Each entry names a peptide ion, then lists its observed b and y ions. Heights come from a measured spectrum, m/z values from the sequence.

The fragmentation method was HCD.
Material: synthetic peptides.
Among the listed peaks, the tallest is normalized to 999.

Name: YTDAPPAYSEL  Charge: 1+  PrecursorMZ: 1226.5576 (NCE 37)
265.118 110 b2
348.177 70 y3
380.145 430 b3
451.182 90 b4
511.240 50 y4
548.235 230 b5
645.288 320 b6
679.330 340 y6
776.383 999 y7

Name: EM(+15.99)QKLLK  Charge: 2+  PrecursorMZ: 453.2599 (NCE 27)
147.113 999 y1
260.197 290 y2
277.085 50 b2
373.281 180 y3
388.739 210 y6^2+
501.376 120 y4
629.434 230 y5
646.323 130 b5
759.407 160 b6

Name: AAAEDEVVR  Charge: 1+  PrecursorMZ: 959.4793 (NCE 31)
175.119 679 y1
274.187 60 y2
343.161 80 b4
373.256 270 y3
458.188 120 b5
502.298 999 y4
587.231 260 b6
617.325 320 y5
686.299 160 b7
817.405 60 y7

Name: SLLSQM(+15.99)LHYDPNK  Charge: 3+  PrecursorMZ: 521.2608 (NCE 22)
201.123 240 b2
314.207 40 b3
358.208 100 y3
581.271 50 y9^2+
624.788 400 y10^2+
681.330 999 y11^2+

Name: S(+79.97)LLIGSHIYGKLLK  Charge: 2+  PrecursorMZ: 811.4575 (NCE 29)
147.113 270 y1
260.197 240 y2
281.090 230 b2
373.281 190 y3
394.174 579 b3
558.332 200 y10^2+
614.874 699 y11^2+
671.416 270 y12^2+
721.461 280 y6
727.958 100 y13^2+
834.545 280 y7
971.604 240 y8
1058.636 150 y9
1115.657 999 y10
1228.741 420 y11

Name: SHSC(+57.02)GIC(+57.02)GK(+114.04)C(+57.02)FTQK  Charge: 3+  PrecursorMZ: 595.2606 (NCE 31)
147.113 569 y1
225.098 999 b2
275.171 160 y2
312.130 110 b3
321.637 70 b6^2+
376.219 350 y3
463.232 120 y6^2+
491.742 140 y7^2+
523.287 210 y4
529.182 619 b5
571.758 340 y8^2+
642.266 739 b6
683.318 839 y5
736.826 90 y11^2+
780.342 270 y12^2+
802.297 240 b7
859.319 130 b8
925.456 170 y6
982.477 529 y7
1142.508 400 y8

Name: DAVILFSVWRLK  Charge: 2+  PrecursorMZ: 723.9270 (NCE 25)
147.113 190 y1
187.071 170 b2
260.197 80 y2
286.140 909 b3
399.224 739 b4
416.298 150 y3
468.277 40 y7^2+
512.308 350 b5
524.819 160 y8^2+
581.361 480 y9^2+
602.377 230 y4
630.895 200 y10^2+
659.376 130 b6
666.414 120 y11^2+
701.446 210 y5
788.478 539 y6
935.546 999 y7
1048.630 749 y8
1161.714 280 y9
1187.657 110 b10
1300.741 100 b11

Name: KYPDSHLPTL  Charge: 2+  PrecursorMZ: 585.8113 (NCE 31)
132.102 52 y1
233.150 224 y2
292.166 379 b2
330.202 999 y3
364.672 138 b6^2+
421.214 69 b7^2+
440.232 121 y8^2+
443.286 121 y4
504.245 69 b4
520.264 69 b9^2+
521.764 34 y9^2+
580.345 34 y5
667.377 69 y6
728.336 189 b6
782.404 34 y7
841.420 568 b7
879.457 603 y8
1042.520 138 y9